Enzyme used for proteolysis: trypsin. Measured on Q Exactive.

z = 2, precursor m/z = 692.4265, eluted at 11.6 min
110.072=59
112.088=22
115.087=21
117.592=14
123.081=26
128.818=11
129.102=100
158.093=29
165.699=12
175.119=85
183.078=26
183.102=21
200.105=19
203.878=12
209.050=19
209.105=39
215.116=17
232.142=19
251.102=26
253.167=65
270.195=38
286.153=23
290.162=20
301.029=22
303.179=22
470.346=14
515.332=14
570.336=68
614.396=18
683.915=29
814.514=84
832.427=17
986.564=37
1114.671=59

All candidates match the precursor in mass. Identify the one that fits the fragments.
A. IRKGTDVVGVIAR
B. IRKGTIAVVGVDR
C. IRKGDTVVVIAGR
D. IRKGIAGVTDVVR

IRKGDTVVVIAGR, labeled C.

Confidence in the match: almost certain
Marked peaks: 112.088 imm. R-NH3; 158.093 y(1)-NH3; 175.119 y(1); 215.116 y(2)-NH3; 232.142 y(2); 253.167 b(2)-NH3; 270.195 b(2); 286.153 y(3)-NH3; 303.179 y(3); 515.332 y(5); 570.336 b(5); 614.396 y(6); 683.915 p-NH3^2; 814.514 y(8); 986.564 y(10); 1114.671 y(11)